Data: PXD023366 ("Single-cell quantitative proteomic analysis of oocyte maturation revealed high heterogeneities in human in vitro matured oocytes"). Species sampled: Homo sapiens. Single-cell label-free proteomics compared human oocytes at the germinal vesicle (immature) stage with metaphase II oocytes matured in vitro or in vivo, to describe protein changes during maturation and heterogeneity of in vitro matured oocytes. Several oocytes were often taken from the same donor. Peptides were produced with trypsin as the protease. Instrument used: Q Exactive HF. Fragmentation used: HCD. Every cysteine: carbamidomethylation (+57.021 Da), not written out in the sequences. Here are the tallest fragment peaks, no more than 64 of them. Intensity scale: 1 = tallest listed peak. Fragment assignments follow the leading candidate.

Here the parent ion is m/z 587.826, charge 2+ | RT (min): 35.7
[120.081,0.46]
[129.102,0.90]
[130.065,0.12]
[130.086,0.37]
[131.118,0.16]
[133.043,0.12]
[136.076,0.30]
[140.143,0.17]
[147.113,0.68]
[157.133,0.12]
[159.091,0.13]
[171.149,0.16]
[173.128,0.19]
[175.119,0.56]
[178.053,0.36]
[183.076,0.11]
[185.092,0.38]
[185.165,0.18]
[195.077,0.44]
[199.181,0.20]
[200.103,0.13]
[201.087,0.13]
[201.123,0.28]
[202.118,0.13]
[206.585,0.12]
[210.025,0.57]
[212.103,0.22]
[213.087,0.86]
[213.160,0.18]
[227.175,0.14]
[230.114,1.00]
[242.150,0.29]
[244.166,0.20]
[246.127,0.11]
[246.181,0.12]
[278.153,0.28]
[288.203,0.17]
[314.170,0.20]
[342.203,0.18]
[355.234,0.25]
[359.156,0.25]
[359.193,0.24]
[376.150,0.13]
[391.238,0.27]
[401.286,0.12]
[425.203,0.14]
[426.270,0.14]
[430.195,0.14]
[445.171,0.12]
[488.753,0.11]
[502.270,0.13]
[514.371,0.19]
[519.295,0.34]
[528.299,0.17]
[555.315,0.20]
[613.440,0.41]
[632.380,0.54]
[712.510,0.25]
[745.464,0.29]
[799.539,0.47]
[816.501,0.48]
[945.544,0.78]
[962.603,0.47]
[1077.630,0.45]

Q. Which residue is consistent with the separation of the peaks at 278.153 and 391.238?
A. They sit 113.085 apart, and that matches leucine or isoleucine (L/I) (residue mass 113.084).

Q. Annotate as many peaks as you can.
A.
* 147.113 = y1 +K
* 278.153 = y2 +M
* 391.238 = y3 +I
* 519.295 = y4 +Q
* 632.380 = y5 +I
* 745.464 = y6 +I
* 816.501 = y7 +A
* 945.544 = y8 +E
* 230.114 = b2 +TQ
* 359.156 = b3 +E
* 430.195 = b4 +A
* 129.102 = y1-H2O
* 130.086 = y1-NH3
* 502.270 = y4-NH3
* 528.299 = y9-H2O²⁺
* 212.103 = b2-H2O
* 213.087 = b2-NH3
* 202.118 = a2
* 314.170 = int EAI
* 355.234 = int IIQ
* 426.270 = int AIIQ

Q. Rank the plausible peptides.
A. TQEAIIQIMK, probability 90%